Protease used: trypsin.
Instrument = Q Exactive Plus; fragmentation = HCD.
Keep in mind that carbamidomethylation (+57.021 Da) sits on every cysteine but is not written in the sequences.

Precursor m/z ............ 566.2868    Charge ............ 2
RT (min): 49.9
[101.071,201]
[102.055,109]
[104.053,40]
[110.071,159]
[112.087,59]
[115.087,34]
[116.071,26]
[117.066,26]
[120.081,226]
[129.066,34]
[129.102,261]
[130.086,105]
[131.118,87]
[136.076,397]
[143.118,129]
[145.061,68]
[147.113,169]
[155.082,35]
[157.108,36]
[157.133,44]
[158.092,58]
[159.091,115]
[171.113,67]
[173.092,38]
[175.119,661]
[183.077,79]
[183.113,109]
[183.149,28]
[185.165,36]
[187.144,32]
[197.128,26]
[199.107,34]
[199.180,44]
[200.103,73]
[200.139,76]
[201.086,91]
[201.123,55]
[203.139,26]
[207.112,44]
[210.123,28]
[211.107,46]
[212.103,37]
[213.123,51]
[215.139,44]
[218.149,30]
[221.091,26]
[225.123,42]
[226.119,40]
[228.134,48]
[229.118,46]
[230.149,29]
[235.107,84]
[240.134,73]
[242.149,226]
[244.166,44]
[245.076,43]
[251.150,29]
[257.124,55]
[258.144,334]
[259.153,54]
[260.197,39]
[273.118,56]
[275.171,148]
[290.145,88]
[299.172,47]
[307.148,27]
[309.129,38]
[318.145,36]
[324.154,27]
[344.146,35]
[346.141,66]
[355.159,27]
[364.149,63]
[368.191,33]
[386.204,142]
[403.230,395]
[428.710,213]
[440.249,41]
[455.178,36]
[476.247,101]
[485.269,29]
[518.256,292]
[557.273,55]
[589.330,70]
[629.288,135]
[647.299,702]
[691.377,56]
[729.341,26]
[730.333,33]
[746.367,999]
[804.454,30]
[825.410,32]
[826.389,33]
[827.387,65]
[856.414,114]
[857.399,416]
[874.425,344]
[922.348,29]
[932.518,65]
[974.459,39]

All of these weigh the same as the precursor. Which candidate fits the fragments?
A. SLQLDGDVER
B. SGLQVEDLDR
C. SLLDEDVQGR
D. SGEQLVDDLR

Chosen: B (SGLQVEDLDR). Matched b and y ions: 5 for A, 13 for B, 2 for C and 5 for D.

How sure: secure
Assigned peaks: 175.119 y1, 290.145 y2, 403.230 y3, 518.256 y4, 647.299 y5, 324.154 y5 2+, 746.367 y6, 874.425 y7, 145.061 b2, 258.144 b3, 386.204 b4, 485.269 b5, 729.341 b7, 157.108 y1-H2O, 158.092 y1-NH3, 273.118 y2-NH3, 629.288 y5-H2O, 856.414 y7-H2O, 857.399 y7-NH3, 428.710 y7-H2O 2+, 240.134 b3-H2O, 368.191 b4-H2O, 117.066 a2, 230.149 a3, 143.118 int. GL-CO, 171.113 int. GL, 200.139 int. QV-CO, 201.123 int. VE-CO, 211.107 int. VE-H2O, 228.134 int. QV, 229.118 int. VE, 242.149 int. LQ, 245.076 int. ED, 299.172 int. GLQ, 344.146 int. VED, 101.071 imm Q, 102.055 imm E, 112.087 imm R-NH3
Looks chimeric with: HGNPEEEEWLTAER (3+, m/z 566.26): 309.129 b3, 476.247 y4, 589.330 y5, 922.348 b8